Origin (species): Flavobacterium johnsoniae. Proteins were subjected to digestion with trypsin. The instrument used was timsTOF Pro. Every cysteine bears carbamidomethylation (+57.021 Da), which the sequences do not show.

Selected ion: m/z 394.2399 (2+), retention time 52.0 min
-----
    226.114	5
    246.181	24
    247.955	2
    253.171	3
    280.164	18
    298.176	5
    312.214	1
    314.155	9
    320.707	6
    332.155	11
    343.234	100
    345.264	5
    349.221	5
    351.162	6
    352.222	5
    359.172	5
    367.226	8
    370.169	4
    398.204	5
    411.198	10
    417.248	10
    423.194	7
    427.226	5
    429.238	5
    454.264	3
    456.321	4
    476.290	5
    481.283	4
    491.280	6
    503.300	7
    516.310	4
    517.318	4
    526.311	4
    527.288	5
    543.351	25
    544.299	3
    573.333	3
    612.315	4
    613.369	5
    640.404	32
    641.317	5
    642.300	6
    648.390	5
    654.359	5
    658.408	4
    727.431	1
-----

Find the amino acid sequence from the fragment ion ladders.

For the precursor at m/z 394.2399 in charge state 2+, the neutral mass is 786.465 Da.

The y-ion series, read from the C-terminus, with a start of 19.018 (water plus a proton):
y2 246.181: +227.163 = a mass that would fit K + V
y3 343.234: +97.053 = P
y4 456.321: +113.087 = L/I
y5 543.351: +87.030 = S
y6 640.404: +97.053 = P
Subtracting the last y ion from MH+: 147.07 = F

Together the steps give FPSLP[gap 227.163], with each open stretch written as its mass. Leu and Ile weigh the same, so both are written L.

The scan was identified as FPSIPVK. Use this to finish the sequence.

VK accounts for the 227.163 gap (calc. 227.163).
Peptide mass: 786.464 Da (calculated).

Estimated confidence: 99%
Peak assignments:
* 343.234 = y3
* 640.404 = y6
* 543.351 = y5
* 246.181 = y2
* 280.164 = internal PSI-H2O
* 332.155 = b3
* 314.155 = b3-H2O
* 320.707 = y6 2+
* 298.176 = internal PSI
* 427.226 = b4-H2O
* 456.321 = y4